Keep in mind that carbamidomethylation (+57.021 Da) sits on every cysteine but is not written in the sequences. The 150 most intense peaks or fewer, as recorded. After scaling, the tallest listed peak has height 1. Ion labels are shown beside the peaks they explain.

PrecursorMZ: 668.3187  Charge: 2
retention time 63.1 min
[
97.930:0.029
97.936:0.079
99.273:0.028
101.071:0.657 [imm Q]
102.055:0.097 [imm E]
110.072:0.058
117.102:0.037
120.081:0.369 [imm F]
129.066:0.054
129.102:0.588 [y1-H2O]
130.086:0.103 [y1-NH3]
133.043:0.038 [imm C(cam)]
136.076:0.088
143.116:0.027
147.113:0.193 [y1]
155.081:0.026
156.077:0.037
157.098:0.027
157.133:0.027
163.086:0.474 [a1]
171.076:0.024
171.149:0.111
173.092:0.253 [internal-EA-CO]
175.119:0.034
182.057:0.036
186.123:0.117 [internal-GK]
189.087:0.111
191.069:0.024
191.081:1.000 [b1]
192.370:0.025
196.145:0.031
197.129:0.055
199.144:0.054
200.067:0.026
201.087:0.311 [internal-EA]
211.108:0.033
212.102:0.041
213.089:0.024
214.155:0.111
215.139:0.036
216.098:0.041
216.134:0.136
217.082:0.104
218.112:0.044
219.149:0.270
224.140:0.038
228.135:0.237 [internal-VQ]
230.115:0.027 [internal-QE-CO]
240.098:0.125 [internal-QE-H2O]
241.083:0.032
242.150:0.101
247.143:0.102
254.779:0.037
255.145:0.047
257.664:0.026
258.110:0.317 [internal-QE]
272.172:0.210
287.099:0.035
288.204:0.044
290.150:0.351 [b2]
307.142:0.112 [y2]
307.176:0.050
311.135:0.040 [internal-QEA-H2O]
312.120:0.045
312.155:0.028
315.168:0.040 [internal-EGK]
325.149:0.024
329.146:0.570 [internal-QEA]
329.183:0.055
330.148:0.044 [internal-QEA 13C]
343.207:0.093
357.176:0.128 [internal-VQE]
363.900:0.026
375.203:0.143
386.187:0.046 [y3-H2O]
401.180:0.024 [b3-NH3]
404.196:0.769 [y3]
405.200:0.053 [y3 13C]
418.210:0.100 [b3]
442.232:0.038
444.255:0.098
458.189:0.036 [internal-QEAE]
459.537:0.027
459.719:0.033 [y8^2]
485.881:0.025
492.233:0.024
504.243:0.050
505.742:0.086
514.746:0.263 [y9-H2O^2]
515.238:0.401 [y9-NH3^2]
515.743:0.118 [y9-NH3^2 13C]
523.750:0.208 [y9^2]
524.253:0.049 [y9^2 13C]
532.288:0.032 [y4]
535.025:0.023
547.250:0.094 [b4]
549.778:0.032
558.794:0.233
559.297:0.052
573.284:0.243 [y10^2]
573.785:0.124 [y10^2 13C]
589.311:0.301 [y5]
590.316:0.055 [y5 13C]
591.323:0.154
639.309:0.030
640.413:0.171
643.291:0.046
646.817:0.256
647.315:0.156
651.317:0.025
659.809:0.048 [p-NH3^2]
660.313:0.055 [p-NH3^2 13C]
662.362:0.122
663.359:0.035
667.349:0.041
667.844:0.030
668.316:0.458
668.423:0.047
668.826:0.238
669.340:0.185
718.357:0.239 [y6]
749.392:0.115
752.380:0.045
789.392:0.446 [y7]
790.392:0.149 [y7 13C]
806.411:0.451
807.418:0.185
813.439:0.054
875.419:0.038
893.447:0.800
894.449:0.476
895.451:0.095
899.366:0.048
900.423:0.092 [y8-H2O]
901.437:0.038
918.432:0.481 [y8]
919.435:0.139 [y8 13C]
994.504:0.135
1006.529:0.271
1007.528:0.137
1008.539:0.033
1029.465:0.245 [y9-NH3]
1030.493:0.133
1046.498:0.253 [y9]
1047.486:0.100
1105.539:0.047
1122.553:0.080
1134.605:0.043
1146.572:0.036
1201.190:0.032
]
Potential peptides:
1. (+43.01)-FVQEAEGKPCK (fairly high, 85%)
2. other (very low, 15%)
PTMs: carbamylation on the N-terminus | Molecular formula: C57H90N16O19S | Protein match: Superoxide dismutase [Cu-Zn] (NEMVEDRAFT_v1g165732, A7S2P2) | Stretches of unproven order: none

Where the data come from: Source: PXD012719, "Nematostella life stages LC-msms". The sample originates from Nematostella vectensis. The peptides come from proteins digested with trypsin. Instrument used: Q Exactive. Fragmentation used: HCD.